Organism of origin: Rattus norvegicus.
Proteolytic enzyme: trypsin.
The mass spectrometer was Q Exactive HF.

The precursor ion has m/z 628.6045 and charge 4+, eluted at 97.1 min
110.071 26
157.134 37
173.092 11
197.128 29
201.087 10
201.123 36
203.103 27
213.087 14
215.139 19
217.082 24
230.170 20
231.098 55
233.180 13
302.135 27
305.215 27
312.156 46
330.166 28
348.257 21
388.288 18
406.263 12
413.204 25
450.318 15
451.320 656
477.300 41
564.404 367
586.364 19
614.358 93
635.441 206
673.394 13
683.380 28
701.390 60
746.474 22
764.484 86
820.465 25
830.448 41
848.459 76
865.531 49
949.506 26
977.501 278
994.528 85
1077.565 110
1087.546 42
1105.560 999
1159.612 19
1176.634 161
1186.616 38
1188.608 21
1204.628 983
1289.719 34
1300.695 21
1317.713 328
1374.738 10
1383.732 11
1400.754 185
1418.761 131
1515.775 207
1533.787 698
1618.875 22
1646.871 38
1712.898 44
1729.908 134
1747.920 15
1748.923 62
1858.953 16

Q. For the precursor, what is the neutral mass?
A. Evaluating 4 × (m/z − 1.00728) gives 2510.389 Da.

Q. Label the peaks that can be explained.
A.
1105.56: b7
1204.63: b8
1533.79: b11
451.32: y1
564.40: y2
1317.71: b9
977.50: b6
1515.78: b11-18
635.44: y3
1400.75: b10-18
1176.63: a8
1729.91: b13-18
1418.76: b10
1077.57: a7
614.36: b3
764.48: y4
848.46: b5
701.39: b4
231.10: int(TE)
865.53: y5
312.16: int(LTD-18)
1087.55: b7-18
477.30: b2
830.45: b5-18
1186.62: b8-18
1646.87: b12
1289.72: a9
197.13: int(LT-18)
330.17: int(LTD)
683.38: b4-18
203.10: int(TE-28)
302.14: int(TEA)
305.22: cleaved tag
110.07: H immonium
949.51: a6
820.47: a5
217.08: int(TD)
746.47: y4-18
1618.88: a12
1300.70: b9-17
586.36: a3
215.14: int(LT)
1858.95: b14-18
1747.92: b13
213.09: int(TE-18)
673.39: a4
406.26: b1
173.09: int(EA-28)
201.09: int(EA)

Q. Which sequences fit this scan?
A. [TMTpro]-TAHSFEQVLTDITEAIK[TMTpro]
Conf.: 0.99

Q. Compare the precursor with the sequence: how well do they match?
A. The calculated m/z equals 628.6042; accordingly, the error equals +0.5 ppm.

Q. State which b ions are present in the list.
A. b1, b2, b3, b4, b5, b6, b7, b8, b9, b10, b11, b12 and b13.

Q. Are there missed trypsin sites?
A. Missed sites: 0.